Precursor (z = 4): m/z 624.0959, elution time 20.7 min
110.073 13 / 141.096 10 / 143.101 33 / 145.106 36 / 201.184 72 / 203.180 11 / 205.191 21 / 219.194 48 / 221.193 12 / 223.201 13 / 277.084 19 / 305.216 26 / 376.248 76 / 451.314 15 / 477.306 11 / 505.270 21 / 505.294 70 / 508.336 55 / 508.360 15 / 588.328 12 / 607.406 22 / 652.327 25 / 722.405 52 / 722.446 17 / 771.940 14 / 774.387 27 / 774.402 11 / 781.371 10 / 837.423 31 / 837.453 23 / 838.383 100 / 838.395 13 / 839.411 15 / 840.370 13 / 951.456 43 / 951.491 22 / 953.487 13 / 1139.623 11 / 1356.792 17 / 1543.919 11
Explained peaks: y1 451.31, y2 508.34, y3 607.41, y4 722.45, y5 837.45, y7 1356.79, y8++ 722.41, y9++ 771.94, b1 376.25, b2 505.29, b3 652.33, b4 781.37, b5 838.40, b6 951.49, b3-CH4SO 588.33, b5-CH4SO 774.39, a2 477.31, int. EM[Oxidation] 277.08
Ranking:
1) [iTRAQ8plex]-AEM[Oxidation]EGLVSSK[iTRAQ8plex]DDVGK[iTRAQ8plex] | almost certain, 99%
PTMs: an iTRAQ 8-plex tag on the N-terminus, oxidation on M3, an iTRAQ 8-plex tag on K10 and an iTRAQ 8-plex tag on K15; Formula: C85[13C]21H181N26[15N]3O36S; Calculated monoisotopic mass: 2492.3560 Da; Share of listed intensity explained: 46%; Cleavages seen: 13 of 14; Source protein: Myosin heavy chain 11 (MYH11, A0ABI7XLU1); Protein's organism: Felis catus; Observed mass: 2492.354 Da; Order taken from the database: S9-K10

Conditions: The sample was taken from Felis catus. The sample: time: 7 days post-infection. The digesting enzyme was trypsin. The measurements were made on TripleTOF 5600.